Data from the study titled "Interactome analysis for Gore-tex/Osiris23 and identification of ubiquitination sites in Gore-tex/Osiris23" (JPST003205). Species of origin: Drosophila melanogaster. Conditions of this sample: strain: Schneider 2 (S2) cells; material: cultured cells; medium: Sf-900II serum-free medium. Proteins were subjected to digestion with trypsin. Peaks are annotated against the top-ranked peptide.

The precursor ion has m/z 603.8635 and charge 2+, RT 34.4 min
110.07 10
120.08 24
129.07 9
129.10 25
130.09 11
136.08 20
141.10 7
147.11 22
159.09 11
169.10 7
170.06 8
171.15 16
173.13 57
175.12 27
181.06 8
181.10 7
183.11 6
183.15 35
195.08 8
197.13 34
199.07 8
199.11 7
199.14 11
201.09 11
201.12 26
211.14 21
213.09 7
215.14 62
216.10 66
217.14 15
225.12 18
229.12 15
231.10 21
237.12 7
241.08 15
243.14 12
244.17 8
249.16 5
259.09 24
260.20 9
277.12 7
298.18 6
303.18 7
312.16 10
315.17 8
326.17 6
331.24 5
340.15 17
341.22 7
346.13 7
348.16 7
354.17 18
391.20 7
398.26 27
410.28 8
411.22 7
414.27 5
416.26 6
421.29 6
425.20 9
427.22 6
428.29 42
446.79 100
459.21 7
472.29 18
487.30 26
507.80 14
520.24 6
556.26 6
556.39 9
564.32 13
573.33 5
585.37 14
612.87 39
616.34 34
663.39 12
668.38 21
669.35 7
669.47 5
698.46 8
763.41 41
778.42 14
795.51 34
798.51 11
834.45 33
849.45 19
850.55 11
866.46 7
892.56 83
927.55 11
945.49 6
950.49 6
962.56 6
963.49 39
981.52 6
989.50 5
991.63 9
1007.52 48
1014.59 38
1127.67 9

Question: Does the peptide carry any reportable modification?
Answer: No reportable modification.

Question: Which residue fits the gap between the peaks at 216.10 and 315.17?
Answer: The difference is 99.07, which corresponds to valine (V), residue mass 99.07.

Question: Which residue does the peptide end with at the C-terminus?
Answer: R, that is, arginine.

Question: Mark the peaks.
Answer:
| m/z | ion |
|---|---|
| 175.12 | y1+ |
| 472.29 | y4+ |
| 585.37 | y5+ |
| 698.46 | y6+ |
| 795.51 | y7+ |
| 398.26 | y7++ |
| 892.56 | y8+ |
| 446.79 | y8++ |
| 991.63 | y9+ |
| 216.10 | b2+ |
| 315.17 | b3+ |
| 341.22 | y6-NH3++ |
| 199.07 | b2-NH3+ |
| 298.18 | int. PTV |
| 421.29 | int. PPII |

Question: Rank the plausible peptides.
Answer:
1. SQVPPIIPTVR, high
Probably mixed in: EEVVEPLSQELKPALK (3+), giving y1+ 147.11, b2+ 259.09, y2+ 260.20, y3+ 331.24, y4+ 428.29, y5+ 556.39, y6+ 669.47, y7+ 798.51